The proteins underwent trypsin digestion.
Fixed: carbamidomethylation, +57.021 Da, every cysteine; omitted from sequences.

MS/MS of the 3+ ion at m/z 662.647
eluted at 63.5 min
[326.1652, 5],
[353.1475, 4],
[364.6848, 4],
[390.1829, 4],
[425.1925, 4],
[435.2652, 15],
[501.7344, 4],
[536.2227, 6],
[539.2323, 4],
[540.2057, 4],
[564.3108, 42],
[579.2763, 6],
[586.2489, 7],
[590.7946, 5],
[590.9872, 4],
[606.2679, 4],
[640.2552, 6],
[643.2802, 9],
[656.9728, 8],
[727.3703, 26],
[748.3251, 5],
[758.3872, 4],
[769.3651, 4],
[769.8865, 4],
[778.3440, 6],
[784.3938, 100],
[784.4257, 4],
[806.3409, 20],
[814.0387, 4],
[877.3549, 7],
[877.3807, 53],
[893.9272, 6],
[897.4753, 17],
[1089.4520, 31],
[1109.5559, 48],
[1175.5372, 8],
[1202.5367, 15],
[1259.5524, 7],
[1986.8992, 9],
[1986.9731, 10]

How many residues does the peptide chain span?
17 amino acid residues.

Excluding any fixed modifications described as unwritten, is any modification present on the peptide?
Nope.

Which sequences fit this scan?
AETFHGYAPDLGYEFLR (99%)

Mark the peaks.
435.2652	y3
564.3108	y4
727.3703	y5
784.3938	y6
897.4753	y7
1109.5559	y9
590.7946	y10++
769.3651	y13++
586.2489	b5
643.2802	b6
806.3409	b7
877.3807	b8
1089.4520	b10
1202.5367	b11
1259.5524	b12
536.2227	b10-H2O++
778.3440	a7
656.9728	parent-NH3+++

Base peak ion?
That peak, m/z 784.3938, is y6: the last 6 residues (GYEFLR), charge 1+.